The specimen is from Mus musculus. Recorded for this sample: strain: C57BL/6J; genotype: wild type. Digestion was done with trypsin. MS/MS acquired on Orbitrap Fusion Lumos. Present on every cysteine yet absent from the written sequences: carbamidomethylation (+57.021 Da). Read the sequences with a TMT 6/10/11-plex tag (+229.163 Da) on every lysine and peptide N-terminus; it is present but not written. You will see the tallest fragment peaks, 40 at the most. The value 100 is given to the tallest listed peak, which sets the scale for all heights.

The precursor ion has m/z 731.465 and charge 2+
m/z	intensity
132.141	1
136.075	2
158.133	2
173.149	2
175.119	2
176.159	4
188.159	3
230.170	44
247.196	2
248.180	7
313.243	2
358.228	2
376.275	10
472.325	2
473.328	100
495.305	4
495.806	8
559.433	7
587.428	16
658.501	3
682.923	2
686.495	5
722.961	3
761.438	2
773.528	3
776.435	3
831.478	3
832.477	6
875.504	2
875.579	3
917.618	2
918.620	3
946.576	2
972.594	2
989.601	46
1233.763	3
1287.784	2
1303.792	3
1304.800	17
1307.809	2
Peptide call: KVSTDPK, toss-up / KSVTDPK, long shot
Two adjacent residues could be the other way round.
What each peak is for the first candidate:
- intact tag, 230.170
- y1, 376.275
- y2, 473.328
- b5^2, 495.305
- a1, 559.433
- b1, 587.428
- a2, 658.501
- b2, 686.495
- b3, 773.528
- y5, 776.435
- y6, 875.504
- b5, 989.601